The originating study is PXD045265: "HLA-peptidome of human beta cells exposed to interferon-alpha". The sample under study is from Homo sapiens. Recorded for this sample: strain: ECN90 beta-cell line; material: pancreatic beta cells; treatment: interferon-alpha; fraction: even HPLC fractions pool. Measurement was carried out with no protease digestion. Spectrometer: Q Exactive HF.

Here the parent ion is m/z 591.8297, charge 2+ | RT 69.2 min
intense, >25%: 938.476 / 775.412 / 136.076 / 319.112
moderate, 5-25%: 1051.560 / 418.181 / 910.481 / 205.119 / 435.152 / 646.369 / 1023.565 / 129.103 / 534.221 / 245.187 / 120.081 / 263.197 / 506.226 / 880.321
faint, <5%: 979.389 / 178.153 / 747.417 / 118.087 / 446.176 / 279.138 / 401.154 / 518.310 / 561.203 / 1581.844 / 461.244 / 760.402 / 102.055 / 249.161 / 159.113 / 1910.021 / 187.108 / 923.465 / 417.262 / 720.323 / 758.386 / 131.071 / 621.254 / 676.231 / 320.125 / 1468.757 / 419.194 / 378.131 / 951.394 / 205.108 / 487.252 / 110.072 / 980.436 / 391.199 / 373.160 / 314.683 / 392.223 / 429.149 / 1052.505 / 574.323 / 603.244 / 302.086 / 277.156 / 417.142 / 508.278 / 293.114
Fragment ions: imm. E = 102.055, imm. F = 120.081, imm. Y = 136.076, y2 = 245.187, internal YI-CO = 249.161, internal YI = 277.156, internal EY = 293.114, b5-H2O²⁺ = 314.683, b3 = 417.262, internal FTQE = 506.226, b4 = 518.310, b5 = 646.369, a6 = 747.417, b6-NH3 = 758.386, b6 = 775.412, a7 = 910.481, b7 = 938.476, a8 = 1023.565, b8 = 1051.560
Call: RLFTQEYIL [0.99]
Mods: none
Molecular formula: C56H87N13O15
Precursor error: +0.3 ppm
Bonds covered: 6 of 8
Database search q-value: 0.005
From protein: C-Maf-inducing protein (CMIP, Q8IY22)
Location: 284-292
Taxon: Homo sapiens
Order not shown by the fragments: R1-F3